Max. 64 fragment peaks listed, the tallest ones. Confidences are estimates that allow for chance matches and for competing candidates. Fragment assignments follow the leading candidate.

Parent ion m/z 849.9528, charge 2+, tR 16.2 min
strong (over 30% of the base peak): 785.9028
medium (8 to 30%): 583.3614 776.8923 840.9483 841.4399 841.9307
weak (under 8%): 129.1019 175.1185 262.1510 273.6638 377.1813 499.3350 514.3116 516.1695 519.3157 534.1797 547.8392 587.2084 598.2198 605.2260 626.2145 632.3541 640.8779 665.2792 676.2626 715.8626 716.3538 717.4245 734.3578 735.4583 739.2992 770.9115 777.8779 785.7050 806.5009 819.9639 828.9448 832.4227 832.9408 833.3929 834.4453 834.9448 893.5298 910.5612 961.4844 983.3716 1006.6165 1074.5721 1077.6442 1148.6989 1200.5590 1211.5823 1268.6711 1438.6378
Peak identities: 499.3350: y4, 910.5612: y8, 547.8392: y10²⁺, 583.3614: y11²⁺, 640.8779: y12²⁺, 770.9115: y14²⁺, 534.1797: b5, 605.2260: b6, 676.2626: b7, 1200.5590: b12, 776.8923: b15²⁺, 129.1019: y1-H2O, 735.4583: y6-NH3, 806.5009: y7-NH3, 893.5298: y8-NH3, 1006.6165: y9-NH3, 1077.6442: y10-NH3, 1148.6989: y11-NH3, 632.3541: y12-NH3²⁺, 516.1695: b5-H2O, 587.2084: b6-H2O, 840.9483: precursor-H2O²⁺, 841.4399: precursor-NH3²⁺
Proposed sequence: ASMEDAALSAPRPVRK (confident, 99%)
Mods: none
Molecular formula: C71H123N23O23S
Cleavages seen: 8 of 15
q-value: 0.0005
Source protein: Cell divisionFtsK/SpoIIIE (Amuc_2076, B2UPB4)
Position in protein: 204-219

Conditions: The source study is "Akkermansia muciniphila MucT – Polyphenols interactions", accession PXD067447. Source organism: Akkermansia muciniphila ATCC BAA-835. Sample details: strain: MucT (ATCC BAA-835); material: cells; medium: basal medium; treatment: vehicle control; time: 12 h. The protease here was trypsin. The spectra come from Orbitrap Exploris 480, and fragmentation was by HCD.